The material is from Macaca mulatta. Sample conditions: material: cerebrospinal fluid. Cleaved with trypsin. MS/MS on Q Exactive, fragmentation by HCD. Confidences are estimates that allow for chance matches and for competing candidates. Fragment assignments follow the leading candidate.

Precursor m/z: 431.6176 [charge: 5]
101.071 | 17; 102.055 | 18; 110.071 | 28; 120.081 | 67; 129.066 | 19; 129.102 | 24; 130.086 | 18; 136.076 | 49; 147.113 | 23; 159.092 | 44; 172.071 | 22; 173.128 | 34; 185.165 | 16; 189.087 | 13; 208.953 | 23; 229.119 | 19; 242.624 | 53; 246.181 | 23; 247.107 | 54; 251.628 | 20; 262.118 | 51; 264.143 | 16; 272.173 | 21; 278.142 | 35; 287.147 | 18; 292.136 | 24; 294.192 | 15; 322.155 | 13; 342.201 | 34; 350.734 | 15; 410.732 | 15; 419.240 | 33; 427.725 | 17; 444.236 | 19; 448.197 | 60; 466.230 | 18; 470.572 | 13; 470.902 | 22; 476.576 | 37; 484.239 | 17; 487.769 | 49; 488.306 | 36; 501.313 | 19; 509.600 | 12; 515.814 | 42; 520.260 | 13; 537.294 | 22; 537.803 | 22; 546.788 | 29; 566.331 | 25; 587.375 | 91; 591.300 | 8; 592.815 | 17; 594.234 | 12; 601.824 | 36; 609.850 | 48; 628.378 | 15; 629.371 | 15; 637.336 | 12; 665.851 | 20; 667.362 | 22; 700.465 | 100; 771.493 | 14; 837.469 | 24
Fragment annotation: 272.173 -> y2 +PR | 501.313 -> y4 +TK | 629.371 -> y5 +Q | 837.469 -> y7 +HA | 419.240 -> y7²⁺ | 487.769 -> y8²⁺ +H | 537.294 -> y9²⁺ +V | 601.824 -> y10²⁺ +E | 637.336 -> y11²⁺ +A | 665.851 -> y12²⁺ +G | 444.236 -> y12³⁺ | 262.118 -> b2 +FN | 448.197 -> b3 +W | 592.815 -> y10-H2O²⁺ | 594.234 -> b4-NH3 | 101.071 -> immonium Q | 102.055 -> immonium E | 110.071 -> immonium H | 120.081 -> immonium F | 136.076 -> immonium Y | 159.092 -> immonium W
Candidates:
  FNWYVNGAEVHHAQTKPR | 99%
PTMs: none
Precursor mass error: -1.8 ppm
Explained intensity: 36%